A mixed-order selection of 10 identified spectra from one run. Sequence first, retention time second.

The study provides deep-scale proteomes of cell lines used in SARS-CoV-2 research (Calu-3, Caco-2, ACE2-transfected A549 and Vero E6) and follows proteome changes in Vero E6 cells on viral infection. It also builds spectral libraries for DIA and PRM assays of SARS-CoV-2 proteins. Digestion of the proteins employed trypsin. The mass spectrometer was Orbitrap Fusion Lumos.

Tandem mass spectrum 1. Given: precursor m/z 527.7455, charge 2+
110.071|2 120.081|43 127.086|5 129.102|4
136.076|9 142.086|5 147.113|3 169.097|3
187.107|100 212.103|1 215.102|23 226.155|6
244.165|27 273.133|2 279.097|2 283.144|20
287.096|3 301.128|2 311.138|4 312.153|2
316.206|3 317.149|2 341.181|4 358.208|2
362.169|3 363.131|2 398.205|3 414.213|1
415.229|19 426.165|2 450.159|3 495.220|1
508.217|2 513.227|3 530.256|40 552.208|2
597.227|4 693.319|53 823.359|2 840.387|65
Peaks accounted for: a2 = 187.107, y7 = 840.387, y6 = 693.319, immonium F = 120.081, y5 = 530.256, y2 = 244.165, b2 = 215.102, int FY-28 = 283.144, y4 = 415.229, immonium Y = 136.076, y2-18 = 226.155, y3-17 = 341.181, int FY = 311.138, y1-18 = 129.102, y5-17 = 513.227, int YDGN = 450.159, b3 = 362.169, y1 = 147.113, y4-17 = 398.205, int DGN = 287.096, y7-17 = 823.359, y3 = 358.208, int FYD = 426.165, int YD = 279.097, int NP = 212.103
Assignment: DVFYDGNPK, 0.99
Recorded at 7.9 min

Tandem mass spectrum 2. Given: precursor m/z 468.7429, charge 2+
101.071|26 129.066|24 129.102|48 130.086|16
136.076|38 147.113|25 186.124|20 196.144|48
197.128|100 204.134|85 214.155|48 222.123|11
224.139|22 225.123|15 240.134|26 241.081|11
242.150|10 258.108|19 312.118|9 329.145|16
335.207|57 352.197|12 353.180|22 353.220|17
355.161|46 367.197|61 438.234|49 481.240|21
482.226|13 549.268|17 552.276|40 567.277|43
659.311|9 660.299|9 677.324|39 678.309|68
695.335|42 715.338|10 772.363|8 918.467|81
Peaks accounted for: y2 = 204.134, y6-17 = 678.309, y3 = 367.197, y4 = 438.234, y1-18 = 129.102, a2 = 214.155, y5 = 567.277, y6 = 695.335, b5-18 = 552.276, y6-18 = 677.324, immonium Y = 136.076, a1 = 101.071, y1 = 147.113, b2-18 = 224.139, b3-17 = 353.180, b4-18 = 481.240, y2-18 = 186.124, int QE = 258.108, y5-18 = 549.268, y1-17 = 130.086, int QEA = 329.145, b2-17 = 225.123, b4-17 = 482.226, b3-18 = 352.197, b6-18 = 715.338, b2 = 242.150, b7-18 = 772.363
Assignment: QIQEAYGK, 0.99
Recorded at 4.3 min

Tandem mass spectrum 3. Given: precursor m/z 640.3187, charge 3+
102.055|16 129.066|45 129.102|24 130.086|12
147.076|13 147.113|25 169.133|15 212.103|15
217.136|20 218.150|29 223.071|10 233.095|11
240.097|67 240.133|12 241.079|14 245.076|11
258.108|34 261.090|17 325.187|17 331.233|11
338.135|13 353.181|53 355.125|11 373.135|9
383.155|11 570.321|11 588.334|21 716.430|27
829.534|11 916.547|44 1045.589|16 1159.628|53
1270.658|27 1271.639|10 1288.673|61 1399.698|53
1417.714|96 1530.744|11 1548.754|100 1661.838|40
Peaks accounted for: y13 = 1548.754, y12 = 1417.714, b2-18 = 240.097, y11 = 1288.673, y12-18 = 1399.698, b3-18 = 353.181, y10 = 1159.628, y8 = 916.547, y14 = 1661.838, b2 = 258.108, y2 = 218.150, y11-18 = 1270.658, y6 = 716.430, y1 = 147.113, y1-18 = 129.102, y5 = 588.334, int ME = 261.090, y9 = 1045.589, a1 = 102.055, b2-17 = 241.079, y1-17 = 130.086, y3 = 331.233, int ME-28 = 233.095, int EEN-18 = 355.125, y13-18 = 1530.744, y5-18 = 570.321, y11-17 = 1271.639, int EEN = 373.135
Assignment: EQLMEENESLKQELAK, 0.99
Recorded at 8.9 min

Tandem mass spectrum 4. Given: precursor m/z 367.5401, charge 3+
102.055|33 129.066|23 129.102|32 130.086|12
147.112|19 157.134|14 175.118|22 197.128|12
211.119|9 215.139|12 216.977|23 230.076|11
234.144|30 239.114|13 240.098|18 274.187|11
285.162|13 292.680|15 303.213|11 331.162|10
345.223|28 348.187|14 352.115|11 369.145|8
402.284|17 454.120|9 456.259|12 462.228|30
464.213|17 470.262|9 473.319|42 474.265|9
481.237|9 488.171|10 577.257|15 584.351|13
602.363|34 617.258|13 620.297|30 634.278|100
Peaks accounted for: y4 = 473.319, y5 = 602.363, immonium E = 102.055, y1-18 = 129.102, y1 = 147.112, b2-17 = 240.098, y3 = 402.284, y5-18^2+ = 292.680, y5-18 = 584.351, b2-18 = 239.114, int EAVR = 456.259, y1-17 = 130.086, y2 = 303.213, b4-18 = 481.237, b3-17 = 369.145
Assignment: QQELEAVRK, 0.99
Recorded at 3.7 min

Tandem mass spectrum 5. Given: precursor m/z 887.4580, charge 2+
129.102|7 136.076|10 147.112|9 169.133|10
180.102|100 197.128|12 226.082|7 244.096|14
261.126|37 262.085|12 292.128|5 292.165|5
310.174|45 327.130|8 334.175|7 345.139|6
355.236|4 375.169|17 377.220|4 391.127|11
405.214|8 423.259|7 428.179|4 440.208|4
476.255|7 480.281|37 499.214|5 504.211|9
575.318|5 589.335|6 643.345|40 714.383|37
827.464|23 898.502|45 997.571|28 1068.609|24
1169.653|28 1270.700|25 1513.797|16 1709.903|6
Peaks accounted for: y2 = 310.174, y8 = 898.502, y5 = 643.345, y6 = 714.383, y4 = 480.281, b2 = 261.126, y11 = 1169.653, y9 = 997.571, y12 = 1270.700, y10 = 1068.609, y7 = 827.464, b3 = 375.169, y14 = 1513.797, int M(ox)N = 262.085, b2-64 = 197.128, int M(ox)NE = 391.127, immonium Y = 136.076, b4 = 504.211, y1 = 147.112, int NET-18 = 327.130, int LAYG = 405.214, int YGI = 334.175, y3 = 423.259, y1-18 = 129.102, int NET = 345.139, int AYG = 292.128, y2-18 = 292.165, int AVAL = 355.236
Assignment: LM(ox)NETTAVALAYGIYK, 0.99
Recorded at 13.0 min

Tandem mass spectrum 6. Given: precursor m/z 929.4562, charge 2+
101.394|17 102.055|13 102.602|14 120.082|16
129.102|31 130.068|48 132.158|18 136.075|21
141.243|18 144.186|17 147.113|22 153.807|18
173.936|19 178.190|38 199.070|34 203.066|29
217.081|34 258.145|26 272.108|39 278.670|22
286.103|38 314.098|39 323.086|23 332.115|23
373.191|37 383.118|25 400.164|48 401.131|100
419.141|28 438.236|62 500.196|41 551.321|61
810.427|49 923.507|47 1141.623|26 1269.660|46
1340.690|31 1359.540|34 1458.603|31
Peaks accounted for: b4-18 = 401.131, y3 = 438.236, y4 = 551.321, y6 = 810.427, y7 = 923.507, y11 = 1269.660, b5-18 = 500.196, b3-18 = 314.098, int LC(cam)V = 373.191, int SE = 217.081, int SE-18 = 199.070, y12 = 1340.690, y1-18 = 129.102, b2 = 203.066, b4 = 419.141, y9 = 1141.623, y2-17 = 258.145, b3 = 332.115, y1 = 147.113, immonium Y = 136.075, immonium F = 120.082, immonium E = 102.055
Assignment: DSESVAGAFALC(cam)VLYQK, 0.99
Recorded at 16.2 min

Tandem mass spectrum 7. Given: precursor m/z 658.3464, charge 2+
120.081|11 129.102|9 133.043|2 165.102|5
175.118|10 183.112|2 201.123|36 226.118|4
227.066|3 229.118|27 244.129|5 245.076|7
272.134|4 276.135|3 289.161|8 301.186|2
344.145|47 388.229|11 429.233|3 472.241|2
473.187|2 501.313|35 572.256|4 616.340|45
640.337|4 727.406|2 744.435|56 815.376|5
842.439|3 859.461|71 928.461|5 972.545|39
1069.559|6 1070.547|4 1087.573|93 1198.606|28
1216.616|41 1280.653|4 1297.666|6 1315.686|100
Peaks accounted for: parent = 1315.686, y9 = 1087.573, y7 = 859.461, y6 = 744.435, b3 = 344.145, y5 = 616.340, y10 = 1216.616, y8 = 972.545, a2 = 201.123, y4 = 501.313, y10-18 = 1198.606, b2 = 229.118, y3 = 388.229, y1 = 175.118, y2 = 289.161, int ED = 245.076, y9-18 = 1069.559, int DK = 244.129, b7 = 815.376, b8 = 928.461, y2-17 = 272.134, b5 = 572.256, y9-17 = 1070.547, y7-17 = 842.439, int ED-18 = 227.066, int DLDK = 472.241, y6-17 = 727.406, int EDLD = 473.187
Assignment: VEDLDKDLVNR, 0.99
Recorded at 7.3 min

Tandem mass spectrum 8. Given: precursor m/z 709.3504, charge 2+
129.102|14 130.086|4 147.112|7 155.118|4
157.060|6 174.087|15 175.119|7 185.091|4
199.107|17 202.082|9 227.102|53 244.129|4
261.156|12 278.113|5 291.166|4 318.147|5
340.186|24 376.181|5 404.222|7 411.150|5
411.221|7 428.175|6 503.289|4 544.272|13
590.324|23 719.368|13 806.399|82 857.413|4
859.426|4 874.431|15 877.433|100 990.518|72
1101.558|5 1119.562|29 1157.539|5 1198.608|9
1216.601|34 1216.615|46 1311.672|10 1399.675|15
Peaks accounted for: y8 = 877.433, y7 = 806.399, y9 = 990.518, int PE = 227.102, y11 = 1216.615, y10 = 1119.562, int PEL = 340.186, y5 = 590.324, int PE-28 = 199.107, a2 = 174.087, y6 = 719.368, b2 = 202.082, y11-18 = 1198.608, y1 = 175.119, y3 = 404.222, int PELA = 411.221, b4 = 428.175, b4-17 = 411.150, y10-18 = 1101.558, int SP = 185.091, y4 = 503.289, y8-18 = 859.426
Assignment: NSPELASESVTQR, 0.99
Recorded at 6.5 min

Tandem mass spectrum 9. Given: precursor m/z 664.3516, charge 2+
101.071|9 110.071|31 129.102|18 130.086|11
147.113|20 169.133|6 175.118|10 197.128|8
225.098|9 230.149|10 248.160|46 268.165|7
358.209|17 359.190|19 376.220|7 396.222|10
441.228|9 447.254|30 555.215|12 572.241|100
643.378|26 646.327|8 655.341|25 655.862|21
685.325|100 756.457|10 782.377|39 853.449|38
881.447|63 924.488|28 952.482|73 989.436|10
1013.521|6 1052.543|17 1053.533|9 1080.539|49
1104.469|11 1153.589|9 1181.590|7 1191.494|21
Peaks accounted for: b6 = 685.325, b5 = 572.241, b9 = 952.482, b8 = 881.447, b10 = 1080.539, y2 = 248.160, b7 = 782.377, a8 = 853.449, y4 = 447.254, a9 = 924.488, y6 = 643.378, parent-18^2+ = 655.341, y1 = 147.113, y3-17 = 359.190, y1-18 = 129.102, a10 = 1052.543, y3-18 = 358.209, b5-17 = 555.215, y1-17 = 130.086, y7 = 756.457, y2-18 = 230.149, int PVAQ = 396.222, y11-18 = 1153.589, immonium Q = 101.071, b8^2+ = 441.228, int PV = 197.128, b11 = 1181.590, int PVA = 268.165, y3 = 376.220, int PV-28 = 169.133
Assignment: RNGEDIPVAQTK, 0.99
Recorded at 5.0 min

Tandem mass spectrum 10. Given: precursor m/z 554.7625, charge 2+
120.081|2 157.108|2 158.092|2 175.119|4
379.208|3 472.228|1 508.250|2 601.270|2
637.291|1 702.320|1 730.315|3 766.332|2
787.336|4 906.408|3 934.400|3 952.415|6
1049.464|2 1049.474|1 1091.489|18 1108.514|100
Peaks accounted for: parent = 1108.514, y7 = 952.415, y1 = 175.119, b6 = 787.336, a7 = 906.408, b5 = 730.315, b7 = 934.400, y3 = 379.208, immonium F = 120.081, y6 = 766.332, y4 = 508.250, b4 = 601.270, y1-18 = 157.108, y1-17 = 158.092, y5 = 637.291, b3 = 472.228, a5 = 702.320
Assignment: RWEEEGFR, 0.99
Recorded at 6.1 min